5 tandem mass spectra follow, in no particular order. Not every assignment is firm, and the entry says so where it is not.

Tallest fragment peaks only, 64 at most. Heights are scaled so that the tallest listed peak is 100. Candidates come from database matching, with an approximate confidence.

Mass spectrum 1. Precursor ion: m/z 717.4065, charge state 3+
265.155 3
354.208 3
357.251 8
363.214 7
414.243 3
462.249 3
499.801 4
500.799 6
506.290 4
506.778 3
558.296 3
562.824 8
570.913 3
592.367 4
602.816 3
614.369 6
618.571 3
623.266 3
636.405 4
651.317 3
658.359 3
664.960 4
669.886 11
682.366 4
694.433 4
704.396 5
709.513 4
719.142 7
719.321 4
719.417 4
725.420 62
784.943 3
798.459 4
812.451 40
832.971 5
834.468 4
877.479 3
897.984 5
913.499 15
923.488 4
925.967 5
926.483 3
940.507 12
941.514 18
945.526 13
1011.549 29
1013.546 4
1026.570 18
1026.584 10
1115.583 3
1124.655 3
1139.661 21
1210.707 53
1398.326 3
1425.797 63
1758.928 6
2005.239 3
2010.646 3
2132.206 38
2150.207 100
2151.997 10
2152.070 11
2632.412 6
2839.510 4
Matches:
#1 K(hib)VNEIKDILAQSPAAEPLK (confidence 65%)
#2 KVNEIK(hib)DILAQSPAAEPLK (confidence 25%)
The doubt is over which residue is modified.
Source protein: Laminin subunit beta-1 (Lamb1, P02469) | Precursor neutral mass: 2149.198 Da
Fragment annotation under the best match:
2150.207 parent
1425.797 b12
725.420 y7
1210.707 b10
812.451 y8
1011.549 y10
1139.661 b9
913.499 b7
940.507 y9
669.886 b11++
1026.584 b8
357.251 y3
562.824 y11++
363.214 y7++
832.971 b15++
704.396 b12-H2O++
923.488 y9-NH3
462.249 y9-NH3++
354.208 y7-H2O++

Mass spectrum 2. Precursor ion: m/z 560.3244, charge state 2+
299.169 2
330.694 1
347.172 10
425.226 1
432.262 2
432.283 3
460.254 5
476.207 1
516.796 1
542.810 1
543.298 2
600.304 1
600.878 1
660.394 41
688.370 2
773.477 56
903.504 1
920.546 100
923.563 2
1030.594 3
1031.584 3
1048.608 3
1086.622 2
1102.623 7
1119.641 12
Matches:
#1 AQFLVEK(hib)AK (confidence 80%)
#2 AQFLVEKAK(hib) (confidence 10%)
The doubt is over which residue is modified.
Source protein: Prohibitin-2 (Phb2, O35129) | Precursor neutral mass: 1118.634 Da
Fragment annotation under the best match:
920.546 y7
773.477 y6
660.394 y5
1119.641 parent
347.172 b3
460.254 b4
1048.608 y8
1031.584 y8-NH3
1030.594 y8-H2O
432.283 y3
432.262 a4
688.370 b6
330.694 y5++
903.504 y7-NH3

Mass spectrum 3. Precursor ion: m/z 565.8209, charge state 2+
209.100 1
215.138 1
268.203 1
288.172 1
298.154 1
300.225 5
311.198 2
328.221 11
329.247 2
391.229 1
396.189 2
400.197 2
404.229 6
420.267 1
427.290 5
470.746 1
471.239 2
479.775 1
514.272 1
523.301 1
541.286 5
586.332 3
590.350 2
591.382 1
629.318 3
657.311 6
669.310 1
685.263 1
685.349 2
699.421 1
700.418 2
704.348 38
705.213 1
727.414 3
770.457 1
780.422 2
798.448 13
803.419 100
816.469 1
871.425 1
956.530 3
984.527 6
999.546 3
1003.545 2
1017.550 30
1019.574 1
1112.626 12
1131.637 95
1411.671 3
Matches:
#1 LK(hib)VYHAWK (confidence 90%)
Bonds covered: 7 of 7 | Source protein: Unconventional myosin-VI (Myo6, Q64331) | Precursor neutral mass: 1129.627 Da
Fragment annotation:
803.419 y6
704.348 y5
1017.550 y7
798.448 b6
328.221 b2
404.229 y3
984.527 b7
541.286 y4
300.225 a2
427.290 b3
727.414 b5
956.530 a7
400.197 int(VYH)
311.198 b2-NH3
590.350 b4
699.421 a5
770.457 a6

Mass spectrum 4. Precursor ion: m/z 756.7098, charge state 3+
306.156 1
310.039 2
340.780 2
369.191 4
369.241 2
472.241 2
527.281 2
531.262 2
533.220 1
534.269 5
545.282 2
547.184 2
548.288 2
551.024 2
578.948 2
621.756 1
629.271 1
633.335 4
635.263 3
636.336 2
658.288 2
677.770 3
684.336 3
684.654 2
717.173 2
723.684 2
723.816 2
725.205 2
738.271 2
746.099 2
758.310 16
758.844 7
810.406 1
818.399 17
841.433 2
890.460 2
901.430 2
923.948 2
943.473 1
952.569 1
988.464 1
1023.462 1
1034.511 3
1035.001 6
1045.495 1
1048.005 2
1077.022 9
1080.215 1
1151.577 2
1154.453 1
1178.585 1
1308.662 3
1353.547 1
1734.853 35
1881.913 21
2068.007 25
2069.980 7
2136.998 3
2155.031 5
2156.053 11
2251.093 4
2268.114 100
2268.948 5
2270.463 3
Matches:
#1 ISWFVNN(deam)VEVHTAQTQTHR (confidence 25%)
#2 ISWFVN(deam)NVEVHTAQTQTHR (confidence 25%)
#3 other (confidence 50%)
The doubt is over which residue is modified.
Precursor neutral mass: 2267.108 Da
Fragment annotation under the best match:
2268.114 parent
1734.853 y15
2068.007 y17
1881.913 y16
818.399 y14++
534.269 b4
2155.031 y18
633.335 b5
369.191 b3-H2O
1034.511 y17++
2136.998 y18-H2O
1308.662 b11-H2O
841.433 y7
531.262 y9-H2O++
1178.585 y10
943.473 b8-H2O

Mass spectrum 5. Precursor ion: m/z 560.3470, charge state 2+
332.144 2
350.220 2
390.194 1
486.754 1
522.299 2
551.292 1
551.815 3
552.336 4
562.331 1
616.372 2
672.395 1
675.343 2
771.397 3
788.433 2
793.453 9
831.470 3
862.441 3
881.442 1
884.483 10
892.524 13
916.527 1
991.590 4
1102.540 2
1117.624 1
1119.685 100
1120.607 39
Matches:
#1 KVVGK(hib)FSIR (confidence 40%)
#2 other (confidence 60%)
Precursor neutral mass: 1118.679 Da
Fragment annotation:
1119.685 parent
892.524 y7
793.453 y6
991.590 y8
522.299 y4

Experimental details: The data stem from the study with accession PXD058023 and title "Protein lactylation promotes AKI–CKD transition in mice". The material is from Mus musculus. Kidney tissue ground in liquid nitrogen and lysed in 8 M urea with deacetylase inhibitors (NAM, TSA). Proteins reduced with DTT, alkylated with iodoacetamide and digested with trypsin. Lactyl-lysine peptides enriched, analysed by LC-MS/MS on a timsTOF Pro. Digestion was done with trypsin. Analysis was carried out on timsTOF Pro. Where isotope peaks gave a fragment's charge, it was converted to its singly charged m/z.